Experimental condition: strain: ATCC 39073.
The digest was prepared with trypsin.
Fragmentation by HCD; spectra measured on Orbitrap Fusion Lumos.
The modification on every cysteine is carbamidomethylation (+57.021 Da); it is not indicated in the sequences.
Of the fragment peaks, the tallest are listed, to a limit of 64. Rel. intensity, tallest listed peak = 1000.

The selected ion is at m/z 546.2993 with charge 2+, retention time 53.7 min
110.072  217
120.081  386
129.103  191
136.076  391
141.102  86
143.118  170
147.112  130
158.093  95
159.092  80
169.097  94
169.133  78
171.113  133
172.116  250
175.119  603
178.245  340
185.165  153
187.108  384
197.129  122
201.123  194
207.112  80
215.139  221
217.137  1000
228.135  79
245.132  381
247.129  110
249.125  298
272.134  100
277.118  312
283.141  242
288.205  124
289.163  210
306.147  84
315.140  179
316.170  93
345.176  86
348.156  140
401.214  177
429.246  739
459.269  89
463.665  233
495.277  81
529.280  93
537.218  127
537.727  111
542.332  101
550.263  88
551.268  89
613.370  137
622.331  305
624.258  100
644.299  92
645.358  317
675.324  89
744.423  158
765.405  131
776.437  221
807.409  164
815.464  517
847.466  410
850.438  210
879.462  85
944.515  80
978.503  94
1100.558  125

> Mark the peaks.
y1 +K (147.112), y4 +PGQ (429.246), y5 +L (542.332), y6 +A (613.370), y7 +Y (776.437), y8 +A (847.466), b2 +ML (245.132), b3 +A (316.170), b5 +YA (550.263), y1-H2O (129.103), a2 (217.137), internal PGQ (283.141), internal AYA (306.147), Imm-Y (136.076)

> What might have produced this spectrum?
MLAYALPGQK (firm, 99%)

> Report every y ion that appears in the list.
y1, y4, y5, y6, y7 and y8.

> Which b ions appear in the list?
b2, b3 and b5.

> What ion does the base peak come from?
The peak at m/z 217.137 is assigned to a2, which represents the first 2 residues (ML), charge 1+, minus CO.